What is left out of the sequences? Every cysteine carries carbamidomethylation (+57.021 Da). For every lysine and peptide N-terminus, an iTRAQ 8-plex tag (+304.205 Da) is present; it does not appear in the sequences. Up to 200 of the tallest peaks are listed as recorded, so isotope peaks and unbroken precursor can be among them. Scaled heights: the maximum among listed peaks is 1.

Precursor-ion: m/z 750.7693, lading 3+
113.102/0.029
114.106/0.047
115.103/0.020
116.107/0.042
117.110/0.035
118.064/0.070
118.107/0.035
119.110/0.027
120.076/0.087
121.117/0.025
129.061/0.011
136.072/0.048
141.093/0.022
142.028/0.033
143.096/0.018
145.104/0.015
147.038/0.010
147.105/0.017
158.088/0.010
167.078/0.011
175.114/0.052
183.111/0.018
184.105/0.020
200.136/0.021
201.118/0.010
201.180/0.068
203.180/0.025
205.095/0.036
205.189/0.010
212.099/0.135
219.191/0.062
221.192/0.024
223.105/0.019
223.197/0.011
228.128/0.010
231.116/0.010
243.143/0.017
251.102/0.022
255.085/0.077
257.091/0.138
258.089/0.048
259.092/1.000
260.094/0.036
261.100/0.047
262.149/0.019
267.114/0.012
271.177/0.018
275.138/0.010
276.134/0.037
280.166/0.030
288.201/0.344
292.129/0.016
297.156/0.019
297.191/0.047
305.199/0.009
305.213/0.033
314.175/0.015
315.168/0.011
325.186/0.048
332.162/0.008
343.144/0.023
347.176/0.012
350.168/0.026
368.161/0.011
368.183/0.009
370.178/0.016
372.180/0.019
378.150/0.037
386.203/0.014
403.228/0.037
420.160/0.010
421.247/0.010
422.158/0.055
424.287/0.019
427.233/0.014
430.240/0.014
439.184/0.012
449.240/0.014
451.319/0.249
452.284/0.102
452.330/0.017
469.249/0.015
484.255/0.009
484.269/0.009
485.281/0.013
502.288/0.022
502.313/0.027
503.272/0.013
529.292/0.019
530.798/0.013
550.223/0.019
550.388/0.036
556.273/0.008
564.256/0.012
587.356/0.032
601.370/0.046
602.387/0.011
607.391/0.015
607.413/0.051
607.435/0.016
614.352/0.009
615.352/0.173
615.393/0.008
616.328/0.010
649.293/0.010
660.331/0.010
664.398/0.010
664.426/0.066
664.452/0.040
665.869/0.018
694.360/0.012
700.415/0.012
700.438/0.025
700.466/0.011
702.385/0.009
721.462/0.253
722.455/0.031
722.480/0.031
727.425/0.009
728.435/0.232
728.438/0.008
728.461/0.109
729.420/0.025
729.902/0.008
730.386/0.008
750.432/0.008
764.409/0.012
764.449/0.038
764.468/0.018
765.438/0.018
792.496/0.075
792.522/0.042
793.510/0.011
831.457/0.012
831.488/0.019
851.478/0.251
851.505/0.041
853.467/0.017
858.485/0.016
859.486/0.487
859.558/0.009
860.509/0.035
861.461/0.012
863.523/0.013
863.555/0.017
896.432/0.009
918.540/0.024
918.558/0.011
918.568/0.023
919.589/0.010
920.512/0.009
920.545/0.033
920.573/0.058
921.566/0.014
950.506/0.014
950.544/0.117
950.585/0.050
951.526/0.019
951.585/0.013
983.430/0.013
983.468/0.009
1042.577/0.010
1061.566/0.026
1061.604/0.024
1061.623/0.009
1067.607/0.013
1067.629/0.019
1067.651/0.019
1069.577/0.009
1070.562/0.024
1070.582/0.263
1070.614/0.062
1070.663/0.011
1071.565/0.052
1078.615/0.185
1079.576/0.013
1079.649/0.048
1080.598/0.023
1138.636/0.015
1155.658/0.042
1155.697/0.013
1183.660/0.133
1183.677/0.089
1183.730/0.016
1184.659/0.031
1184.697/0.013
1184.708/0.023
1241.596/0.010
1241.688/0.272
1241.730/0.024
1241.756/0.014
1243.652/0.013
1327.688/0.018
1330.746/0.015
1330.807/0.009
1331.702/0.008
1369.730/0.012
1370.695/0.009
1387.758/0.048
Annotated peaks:
tag reporter 113.10
tag reporter 114.11
tag reporter 115.10
tag reporter 116.11
tag reporter 117.11
tag reporter 118.11
tag reporter 119.11
tag reporter 121.12
int. MPN 343.14
int. FGAA 347.18
a1 424.29
y1 451.32
b1 452.28
y2 550.39
a2 587.36
y3 607.41
b2 615.35
y4 664.43
a3 700.44
y5 721.46
b3 728.44
y6 792.50
b4 859.49
y7 863.52
y8 920.55
a6 1042.58
y9 1067.63
b6 1070.56
a7 1155.66
b7 1183.66
b7 iso1 1184.66
b8 1330.75
b9-H2O 1369.73
b9 1387.76
Top hit: FYIMPNIFGAAGGGVK (prob. 0.99)
Mods: only the fixed ones | Elemental formula: C92[13C]14H164N24[15N]2O25S | Calculated monoisotopic mass: 2249.2492 Da | Explained intensity: 29% | Cleavages seen: 14 of 15 | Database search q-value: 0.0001 | Protein match: Uncharacterized protein (Ahy_A05g023774, A0A445D4G8) | Protein positions: 39-54 | Precursor neutral mass: 2249.286 Da

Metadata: Taxonomy: Arachis hypogaea. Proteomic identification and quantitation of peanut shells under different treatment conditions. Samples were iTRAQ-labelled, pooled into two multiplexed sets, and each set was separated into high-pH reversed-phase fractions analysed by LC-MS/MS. Recorded for this sample: run type: fraction series; material: shell; extract: high-pH reversed-phase peptide fraction; itraq channels: mixed treatment conditions. Enzymatic digestion was performed using trypsin. Acquired on TripleTOF 5600.